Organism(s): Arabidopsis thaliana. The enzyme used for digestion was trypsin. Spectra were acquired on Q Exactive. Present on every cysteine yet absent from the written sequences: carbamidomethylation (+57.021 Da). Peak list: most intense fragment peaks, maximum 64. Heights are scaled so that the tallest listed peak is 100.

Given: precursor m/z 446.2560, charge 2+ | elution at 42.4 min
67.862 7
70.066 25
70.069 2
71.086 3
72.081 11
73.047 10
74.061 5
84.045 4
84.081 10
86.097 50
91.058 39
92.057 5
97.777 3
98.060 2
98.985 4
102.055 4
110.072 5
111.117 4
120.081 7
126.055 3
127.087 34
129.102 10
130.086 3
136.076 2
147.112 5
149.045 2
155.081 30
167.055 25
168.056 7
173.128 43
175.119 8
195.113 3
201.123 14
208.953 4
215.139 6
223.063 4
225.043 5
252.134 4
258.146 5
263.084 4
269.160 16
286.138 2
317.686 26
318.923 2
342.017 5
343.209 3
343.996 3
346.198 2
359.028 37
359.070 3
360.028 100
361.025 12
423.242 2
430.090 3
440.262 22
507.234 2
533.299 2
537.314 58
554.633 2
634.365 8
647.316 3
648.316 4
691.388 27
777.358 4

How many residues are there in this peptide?
9 residues long.

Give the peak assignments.
537.314 (y5), 86.097 (immonium L/I), 173.128 (a2), 127.087 (internal GP-CO), 155.081 (internal GP), 691.388 (y7), 317.686 (y6++), 70.066 (immonium P), 440.262 (y4), 269.160 (y5++), 201.123 (b2), 634.365 (y6), 175.119 (y1), 258.146 (b3), 252.134 (internal GPP), 195.113 (internal PP), 343.209 (y3), 346.198 (y7++)

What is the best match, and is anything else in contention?
1. SLGPPPPAR (confident)

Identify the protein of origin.
Mitochondrial import receptor subunit TOM20-2 (TOM20-2, P82873), residues 202 to 210 (other genes whose proteins hold it: 1).

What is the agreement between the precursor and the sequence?
Theoretical m/z = 446.2560, thus error = +0.1 ppm.